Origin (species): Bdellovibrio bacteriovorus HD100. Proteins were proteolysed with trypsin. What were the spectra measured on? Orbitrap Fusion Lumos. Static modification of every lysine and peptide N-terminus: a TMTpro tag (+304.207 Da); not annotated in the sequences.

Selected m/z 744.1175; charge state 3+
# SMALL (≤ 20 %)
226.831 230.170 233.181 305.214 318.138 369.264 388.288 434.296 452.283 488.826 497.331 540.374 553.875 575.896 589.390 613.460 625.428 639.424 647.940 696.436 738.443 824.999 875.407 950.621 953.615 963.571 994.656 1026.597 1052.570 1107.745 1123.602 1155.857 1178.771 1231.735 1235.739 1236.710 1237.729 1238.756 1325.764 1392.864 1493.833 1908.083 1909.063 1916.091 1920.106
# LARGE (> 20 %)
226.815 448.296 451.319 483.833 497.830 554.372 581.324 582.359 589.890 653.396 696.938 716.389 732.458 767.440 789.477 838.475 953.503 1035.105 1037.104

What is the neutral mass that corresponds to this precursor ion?
The calculation (m/z − 1.00728) × 3 returns 2229.331 Da.

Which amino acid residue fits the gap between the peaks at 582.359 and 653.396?
Gap of 71.037 observed, consistent with residue mass 71.037 for alanine (A).

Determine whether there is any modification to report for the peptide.
None to report.

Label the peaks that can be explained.
451.319 is y1 +K; 582.359 is y2 +M; 653.396 is y3 +A; 767.440 is y4 +N; 838.475 is y5 +A; 953.503 is y6 +D; 1052.570 is y7 +V; 1123.602 is y8 +A; 1493.833 is y12; 369.264 is b1²⁺ +K; 448.296 is b3²⁺ +GT; 994.656 is b4 +V; 497.830 is b4²⁺; 1107.745 is b5 +I; 554.372 is b5²⁺; 1178.771 is b6 +A; 589.890 is b6²⁺; 639.424 is b7²⁺ +V; 1392.864 is b8 +D; 696.938 is b8²⁺; 732.458 is b9²⁺ +A; 789.477 is b10²⁺ +N; 824.999 is b11²⁺ +A; 434.296 is y1-NH3; 488.826 is b4-H2O²⁺; 738.443 is precursor-NH3³⁺; 305.214 is intact tag

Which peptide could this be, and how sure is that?
* KGTVIAVDANAMK, 0.99

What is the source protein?
Large ribosomal subunit protein uL24 (rplX, Q6MPB7), residues 22 to 34.

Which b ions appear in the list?
b1, b3, b4, b5, b6, b7, b8, b9, b10 and b11.

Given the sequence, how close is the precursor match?
The calculated m/z equals 744.1185; accordingly, the error equals -1.3 ppm.